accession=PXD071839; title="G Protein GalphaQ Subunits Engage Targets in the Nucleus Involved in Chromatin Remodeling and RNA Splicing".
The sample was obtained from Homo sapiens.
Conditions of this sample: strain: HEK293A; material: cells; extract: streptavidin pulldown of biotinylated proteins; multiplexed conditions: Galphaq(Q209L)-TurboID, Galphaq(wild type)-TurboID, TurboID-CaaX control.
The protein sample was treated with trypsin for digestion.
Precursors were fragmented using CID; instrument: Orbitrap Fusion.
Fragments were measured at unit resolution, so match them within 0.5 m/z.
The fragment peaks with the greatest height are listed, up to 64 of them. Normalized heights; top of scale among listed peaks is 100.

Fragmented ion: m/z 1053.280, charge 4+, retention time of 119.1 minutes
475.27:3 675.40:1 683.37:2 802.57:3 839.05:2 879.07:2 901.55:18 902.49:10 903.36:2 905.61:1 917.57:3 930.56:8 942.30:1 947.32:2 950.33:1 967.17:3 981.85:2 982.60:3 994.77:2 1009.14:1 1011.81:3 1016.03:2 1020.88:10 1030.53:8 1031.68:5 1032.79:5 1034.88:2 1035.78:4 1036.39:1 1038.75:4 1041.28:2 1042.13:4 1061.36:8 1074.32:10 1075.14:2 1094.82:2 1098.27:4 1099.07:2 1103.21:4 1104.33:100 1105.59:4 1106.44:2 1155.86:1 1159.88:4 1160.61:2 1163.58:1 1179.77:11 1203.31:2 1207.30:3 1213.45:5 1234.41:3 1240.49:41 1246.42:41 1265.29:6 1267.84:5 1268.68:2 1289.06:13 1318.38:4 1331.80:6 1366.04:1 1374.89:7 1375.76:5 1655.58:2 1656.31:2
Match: [+304.2071]-NHLSGEIC[+57.0215]EMQTEELAGNSETLK[+304.2071]EPETVGAQSI (0.99)
Chemical formula: C164[13C]14H291N43[15N]4O65S2 | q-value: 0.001 | Precursor neutral mass: 4209.091 Da | Order not fixed by the main ion series: N1-Q11, T12-E13, L15-A16, G17-N18, S19-E20, P25-V28, G29-A30, Q31-I33
Fragment matches:
475.27 3 y5
675.40 1 unassigned
683.37 2 unassigned
802.57 3 b11^2+
839.05 2 unassigned
879.07 2 unassigned
901.55 18 y9
902.49 10 y9 iso1
903.36 2 unassigned
905.61 1 unassigned
917.57 3 b13^2+
930.56 8 unassigned
942.30 1 unassigned
947.32 2 unassigned
950.33 1 unassigned
967.17 3 unassigned
981.85 2 b14^2+
982.60 3 unassigned
994.77 2 unassigned
1009.14 1 unassigned
1011.81 3 unassigned
1016.03 2 unassigned
1020.88 10 unassigned
1030.53 8 y10
1031.68 5 y10 iso1
1032.79 5 y17^2+
1034.88 2 unassigned
1035.78 4 unassigned
1036.39 1 unassigned
1038.75 4 unassigned
1041.28 2 unassigned
1042.13 4 unassigned
1061.36 8 unassigned
1074.32 10 b16^2+
1075.14 2 unassigned
1094.82 2 unassigned
1098.27 4 unassigned
1099.07 2 unassigned
1103.21 4 unassigned
1104.33 100 b24^3+
1105.59 4 unassigned
1106.44 2 unassigned
1155.86 1 unassigned
1159.88 4 b18^2+
1160.61 2 unassigned
1163.58 1 unassigned
1179.77 11 unassigned
1203.31 2 unassigned
1207.30 3 unassigned
1213.45 5 unassigned
1234.41 3 unassigned
1240.49 41 unassigned
1246.42 41 b28^3+
1265.29 6 unassigned
1267.84 5 b20^2+
1268.68 2 unassigned
1289.06 13 b30^3+
1318.38 4 b21^2+
1331.80 6 unassigned
1366.04 1 unassigned
1374.89 7 b22^2+
1375.76 5 unassigned
1655.58 2 unassigned
1656.31 2 unassigned